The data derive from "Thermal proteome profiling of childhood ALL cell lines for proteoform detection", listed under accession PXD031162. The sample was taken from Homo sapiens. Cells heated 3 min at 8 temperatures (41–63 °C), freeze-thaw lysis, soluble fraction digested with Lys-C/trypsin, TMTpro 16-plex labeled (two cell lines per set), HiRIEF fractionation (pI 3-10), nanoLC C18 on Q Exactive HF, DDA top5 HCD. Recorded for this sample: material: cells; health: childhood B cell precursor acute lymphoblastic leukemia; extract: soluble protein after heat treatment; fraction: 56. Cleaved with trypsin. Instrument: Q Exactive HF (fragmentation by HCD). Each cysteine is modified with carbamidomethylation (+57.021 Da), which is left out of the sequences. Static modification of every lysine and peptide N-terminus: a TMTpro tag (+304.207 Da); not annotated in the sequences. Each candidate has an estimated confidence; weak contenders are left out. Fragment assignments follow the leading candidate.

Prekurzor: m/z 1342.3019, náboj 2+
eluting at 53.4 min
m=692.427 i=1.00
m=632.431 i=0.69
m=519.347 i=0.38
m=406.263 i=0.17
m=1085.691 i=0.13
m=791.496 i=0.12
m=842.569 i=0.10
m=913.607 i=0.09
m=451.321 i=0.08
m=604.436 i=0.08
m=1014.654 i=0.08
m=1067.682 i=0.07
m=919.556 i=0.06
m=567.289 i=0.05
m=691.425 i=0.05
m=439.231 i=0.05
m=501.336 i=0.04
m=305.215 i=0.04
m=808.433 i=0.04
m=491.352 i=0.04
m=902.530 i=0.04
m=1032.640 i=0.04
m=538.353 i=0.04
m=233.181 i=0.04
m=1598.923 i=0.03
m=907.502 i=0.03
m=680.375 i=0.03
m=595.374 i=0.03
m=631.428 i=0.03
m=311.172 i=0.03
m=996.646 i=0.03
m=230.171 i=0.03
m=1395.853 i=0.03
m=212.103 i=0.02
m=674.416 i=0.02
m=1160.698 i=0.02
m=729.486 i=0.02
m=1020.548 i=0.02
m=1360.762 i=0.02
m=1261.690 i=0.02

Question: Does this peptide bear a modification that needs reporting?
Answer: Negative.

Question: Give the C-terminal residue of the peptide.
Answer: The residue is lysine (K).

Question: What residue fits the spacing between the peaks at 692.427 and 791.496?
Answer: Taking the difference yields 99.069, in agreement with valine (V), residue mass 99.068.

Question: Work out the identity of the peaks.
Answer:
int(PN): 212.103
whole tag: 305.215
int(PNV): 311.172
b1: 406.263
int(PNVQ): 439.231
y1: 451.321
a2: 491.352
b2-H2O: 501.336
b2: 519.347
y2: 538.353
int(PNVQQ): 567.289
y3: 595.374
a3: 604.436
b3: 632.431
y4-H2O: 674.416
int(PNVQQI): 680.375
y4: 692.427
b4: 729.486
y5: 791.496
b5: 842.569
y6-NH3: 902.530
b6: 913.607
y6: 919.556
b7-H2O: 996.646
b7: 1014.654
y7: 1032.640
b8-H2O: 1067.682
b8: 1085.691
y8: 1160.698
b11: 1395.853
y12: 1598.923

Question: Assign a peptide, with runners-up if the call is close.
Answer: TIIPLATAPNVQQIQVPGSK
P(correct): 99%
Lower-ranked matches: none